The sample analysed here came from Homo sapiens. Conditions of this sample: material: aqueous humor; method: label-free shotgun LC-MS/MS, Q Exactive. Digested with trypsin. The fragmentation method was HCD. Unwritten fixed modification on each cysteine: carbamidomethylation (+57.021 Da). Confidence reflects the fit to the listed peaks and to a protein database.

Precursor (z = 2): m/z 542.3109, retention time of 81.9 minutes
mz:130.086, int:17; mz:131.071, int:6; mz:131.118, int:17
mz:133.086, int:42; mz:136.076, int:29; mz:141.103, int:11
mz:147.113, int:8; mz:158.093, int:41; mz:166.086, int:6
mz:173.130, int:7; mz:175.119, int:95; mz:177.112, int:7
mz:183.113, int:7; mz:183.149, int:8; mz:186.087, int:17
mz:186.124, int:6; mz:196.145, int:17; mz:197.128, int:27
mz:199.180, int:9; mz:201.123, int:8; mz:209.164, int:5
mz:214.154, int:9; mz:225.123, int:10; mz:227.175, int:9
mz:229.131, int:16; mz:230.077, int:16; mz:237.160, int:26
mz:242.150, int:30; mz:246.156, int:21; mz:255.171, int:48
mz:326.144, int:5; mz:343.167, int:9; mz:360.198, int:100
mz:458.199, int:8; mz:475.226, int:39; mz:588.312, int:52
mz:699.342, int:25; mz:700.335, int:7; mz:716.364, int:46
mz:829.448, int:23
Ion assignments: 175.119 -> y1 +R | 246.156 -> y2 +A | 360.198 -> y3 +N | 475.226 -> y4 +D | 588.312 -> y5 +I | 716.364 -> y6 +Q | 829.448 -> y7 +L | 255.171 -> b2 +[Acetyl]-IV | 158.093 -> y1-NH3 | 229.131 -> y2-NH3 | 343.167 -> y3-NH3 | 458.199 -> y4-NH3 | 699.342 -> y6-NH3 | 237.160 -> b2-H2O | 227.175 -> a2 | 186.087 -> internal-NA | 214.154 -> internal-LQ-CO | 230.077 -> internal-DN | 242.150 -> internal-LQ
What it could be:
1) [Acetyl]-IVLQIDNAR	99%
Formula: C47H82N14O15 | Calculated monoisotopic mass: 1082.6084 Da | Explained intensity: 71% | Bond coverage: 7 of 8 | Precursor neutral mass: 1082.607 Da | Order taken from the database: I1-V2